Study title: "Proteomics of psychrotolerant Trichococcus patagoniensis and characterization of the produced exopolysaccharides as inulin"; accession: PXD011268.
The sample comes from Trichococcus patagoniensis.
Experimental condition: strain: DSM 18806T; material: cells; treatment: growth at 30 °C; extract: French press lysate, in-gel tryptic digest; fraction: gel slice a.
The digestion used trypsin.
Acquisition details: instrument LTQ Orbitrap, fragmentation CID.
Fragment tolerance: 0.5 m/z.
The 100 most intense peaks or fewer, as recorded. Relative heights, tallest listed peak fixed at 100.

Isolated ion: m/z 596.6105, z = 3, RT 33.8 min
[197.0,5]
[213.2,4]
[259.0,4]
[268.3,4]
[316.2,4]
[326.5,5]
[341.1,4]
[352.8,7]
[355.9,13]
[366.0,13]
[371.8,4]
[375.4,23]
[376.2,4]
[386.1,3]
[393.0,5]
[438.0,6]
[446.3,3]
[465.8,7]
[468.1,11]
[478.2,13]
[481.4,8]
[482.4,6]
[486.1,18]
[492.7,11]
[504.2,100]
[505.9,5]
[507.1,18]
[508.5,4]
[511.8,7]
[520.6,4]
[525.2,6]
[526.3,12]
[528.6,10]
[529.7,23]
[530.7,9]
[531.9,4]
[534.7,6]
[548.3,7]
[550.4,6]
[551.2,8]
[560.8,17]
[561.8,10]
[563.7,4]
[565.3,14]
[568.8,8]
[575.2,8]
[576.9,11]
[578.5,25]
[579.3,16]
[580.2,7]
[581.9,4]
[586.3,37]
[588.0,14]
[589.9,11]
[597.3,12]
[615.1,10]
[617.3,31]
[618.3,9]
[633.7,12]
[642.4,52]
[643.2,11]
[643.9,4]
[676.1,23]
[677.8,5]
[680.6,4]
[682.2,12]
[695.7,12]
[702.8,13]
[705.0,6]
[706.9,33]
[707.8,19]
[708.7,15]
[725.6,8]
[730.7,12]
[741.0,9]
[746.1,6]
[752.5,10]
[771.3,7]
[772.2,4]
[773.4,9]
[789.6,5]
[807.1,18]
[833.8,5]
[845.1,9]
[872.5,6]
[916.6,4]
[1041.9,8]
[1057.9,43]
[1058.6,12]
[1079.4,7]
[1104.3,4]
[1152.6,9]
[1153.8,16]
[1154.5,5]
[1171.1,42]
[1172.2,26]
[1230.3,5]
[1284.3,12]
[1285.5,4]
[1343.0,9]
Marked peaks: {"375.4": "y3", "504.2": "y4", "617.3": "y5", "916.6": "y8", "1079.4": "y9", "741.0": "y13(2+)", "872.5": "b8", "1058.6": "b10", "529.7": "b10(2+)", "586.3": "b11(2+)", "642.4": "b12(2+)", "706.9": "b13(2+)", "486.1": "y4-18", "633.7": "b12-18(2+)", "376.2": "y3 isotope", "618.3": "y5 isotope"}
ID: SGYSNAEYDALIEEAR
Assignment confidence: confident, 99%
Formula: C76H114N20O30 | Calculated mass: 1786.8010 Da | Intensity explained: 32% | Bonds covered: 7 of 15 | Organism: Trichococcus patagoniensis | Precursor neutral mass: 1786.810 Da | Order taken from the database: S1-Y3, S4-E7, D9-A10, E14-R16